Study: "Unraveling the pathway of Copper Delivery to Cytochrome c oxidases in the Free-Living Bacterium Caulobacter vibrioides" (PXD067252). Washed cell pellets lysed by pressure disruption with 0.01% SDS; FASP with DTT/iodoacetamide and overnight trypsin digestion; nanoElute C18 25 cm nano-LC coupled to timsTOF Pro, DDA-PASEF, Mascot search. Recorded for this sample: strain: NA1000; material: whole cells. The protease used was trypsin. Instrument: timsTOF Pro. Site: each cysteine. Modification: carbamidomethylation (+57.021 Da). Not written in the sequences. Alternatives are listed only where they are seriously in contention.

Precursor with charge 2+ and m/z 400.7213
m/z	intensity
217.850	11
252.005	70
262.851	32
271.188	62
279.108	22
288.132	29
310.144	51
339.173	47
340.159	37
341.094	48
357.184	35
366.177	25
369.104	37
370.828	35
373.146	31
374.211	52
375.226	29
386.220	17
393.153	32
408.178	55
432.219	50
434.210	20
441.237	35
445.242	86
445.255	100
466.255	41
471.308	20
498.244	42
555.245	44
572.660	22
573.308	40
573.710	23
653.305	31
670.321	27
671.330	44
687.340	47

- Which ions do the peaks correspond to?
  y3 +QAR (374.211) | y4 +A (445.255) | y5 +Q (573.308) | y6 +N (687.340) | y3-NH3 (357.184) | y6-NH3 (670.321) | b3-NH3 (339.173)

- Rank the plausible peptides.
  INQAQAR (98%)